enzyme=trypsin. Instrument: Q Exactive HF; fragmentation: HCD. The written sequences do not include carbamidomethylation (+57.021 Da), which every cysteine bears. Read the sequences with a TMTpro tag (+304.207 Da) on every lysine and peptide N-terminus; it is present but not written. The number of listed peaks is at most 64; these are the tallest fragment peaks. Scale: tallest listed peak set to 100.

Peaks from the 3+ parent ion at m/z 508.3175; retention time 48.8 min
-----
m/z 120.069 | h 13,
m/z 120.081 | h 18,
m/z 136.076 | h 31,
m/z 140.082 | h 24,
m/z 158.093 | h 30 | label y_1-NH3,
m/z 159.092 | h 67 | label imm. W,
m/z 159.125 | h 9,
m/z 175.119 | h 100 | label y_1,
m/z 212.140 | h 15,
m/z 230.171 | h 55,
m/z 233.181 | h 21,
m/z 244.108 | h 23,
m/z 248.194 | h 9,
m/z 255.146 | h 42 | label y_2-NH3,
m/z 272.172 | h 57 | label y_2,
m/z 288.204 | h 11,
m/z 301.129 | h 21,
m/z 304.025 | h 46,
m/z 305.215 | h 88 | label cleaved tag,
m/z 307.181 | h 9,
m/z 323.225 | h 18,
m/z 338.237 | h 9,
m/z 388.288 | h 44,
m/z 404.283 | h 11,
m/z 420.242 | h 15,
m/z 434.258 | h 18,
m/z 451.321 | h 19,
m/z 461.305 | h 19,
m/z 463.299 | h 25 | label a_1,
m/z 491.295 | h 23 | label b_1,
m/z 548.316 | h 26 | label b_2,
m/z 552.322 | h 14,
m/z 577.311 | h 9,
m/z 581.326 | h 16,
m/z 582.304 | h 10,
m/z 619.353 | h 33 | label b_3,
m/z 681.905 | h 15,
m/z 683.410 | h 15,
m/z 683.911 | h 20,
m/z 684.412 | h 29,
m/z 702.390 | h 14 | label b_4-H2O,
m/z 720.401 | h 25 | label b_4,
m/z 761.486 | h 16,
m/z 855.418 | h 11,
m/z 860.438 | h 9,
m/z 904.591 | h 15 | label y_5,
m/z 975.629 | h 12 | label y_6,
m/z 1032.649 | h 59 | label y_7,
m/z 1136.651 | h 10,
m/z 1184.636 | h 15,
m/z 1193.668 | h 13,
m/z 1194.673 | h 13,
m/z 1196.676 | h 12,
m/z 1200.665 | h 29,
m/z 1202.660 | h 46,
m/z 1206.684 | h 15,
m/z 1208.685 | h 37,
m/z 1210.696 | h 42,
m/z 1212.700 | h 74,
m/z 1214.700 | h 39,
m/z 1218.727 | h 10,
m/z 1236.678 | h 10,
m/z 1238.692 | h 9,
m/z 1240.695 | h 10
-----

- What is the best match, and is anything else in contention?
  WGATVKPR
Match confidence: 99%

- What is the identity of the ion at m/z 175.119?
  For m/z 175.119, the assignment is y_1: the last residue (R), charge 1+.